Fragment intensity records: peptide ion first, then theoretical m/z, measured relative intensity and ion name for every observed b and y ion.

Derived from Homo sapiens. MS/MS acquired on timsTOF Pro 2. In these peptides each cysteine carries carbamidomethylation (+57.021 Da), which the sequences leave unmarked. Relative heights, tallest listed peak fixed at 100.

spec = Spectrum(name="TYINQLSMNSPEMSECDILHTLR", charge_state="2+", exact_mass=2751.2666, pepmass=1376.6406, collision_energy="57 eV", ms2={620.304: (54, "b5"), 639.394: (31, "y5"), 733.388: (65, "b6"), 820.420: (75, "b7"), 1152.535: (57, "b10"), 1156.578: (57, "y9"), 1378.631: (100, "b12"), 1509.671: (85, "b13")})

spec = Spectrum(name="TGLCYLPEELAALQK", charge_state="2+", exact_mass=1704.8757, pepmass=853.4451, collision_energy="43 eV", ms2={432.191: (100, "b4"), 530.330: (82, "y5"), 772.456: (86, "y7"), 998.552: (99, "y9"), 1063.476: (88, "b9"), 1111.636: (23, "y10"), 1434.730: (65, "y12")})

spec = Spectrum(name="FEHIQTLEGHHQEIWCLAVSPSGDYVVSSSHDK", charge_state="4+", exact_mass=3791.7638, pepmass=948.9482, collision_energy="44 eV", ms2={486.231: (21, "y4"), 511.251: (58, "y9^2+"), 527.261: (80, "b4"), 573.263: (11, "y5"), 655.320: (72, "b5"), 660.295: (87, "y6"), 665.320: (67, "b11^2+"), 689.318: (55, "y13^2+"), 729.350: (37, "b12^2+"), 732.834: (100, "y14^2+"), 756.367: (5, "b6"), 759.363: (34, "y7"), 782.368: (44, "y15^2+"), 850.413: (58, "b14^2+"), 858.432: (64, "y8"), 1021.495: (49, "y9"), 1023.468: (64, "b16^2+"), 1047.484: (42, "y19^2+"), 1055.516: (69, "b9"), 1080.010: (42, "b17^2+"), 1115.529: (74, "b18^2+"), 1192.575: (22, "b10"), 1193.543: (22, "y11"), 1208.579: (37, "b20^2+"), 1280.575: (43, "y12"), 1377.628: (34, "y13"), 1464.660: (58, "y14")})

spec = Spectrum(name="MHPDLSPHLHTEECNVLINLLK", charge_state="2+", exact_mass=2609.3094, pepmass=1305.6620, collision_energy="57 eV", ms2={481.186: (47, "b4"), 487.324: (100, "y4"), 594.270: (75, "b5"), 600.408: (57, "y5"), 681.302: (25, "b6"), 713.492: (55, "y6"), 915.414: (66, "b8"), 926.603: (74, "y8"), 1215.677: (46, "y10")})

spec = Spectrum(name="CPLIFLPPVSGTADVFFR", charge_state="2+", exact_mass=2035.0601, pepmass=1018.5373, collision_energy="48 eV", ms2={371.175: (72, "b3"), 484.259: (48, "b4"), 568.324: (79, "y4"), 631.327: (55, "b5"), 744.411: (100, "b6"), 1098.558: (86, "y10"), 1195.611: (54, "y11"), 1292.663: (88, "y12"), 1405.747: (7, "y13"), 1552.816: (34, "y14")})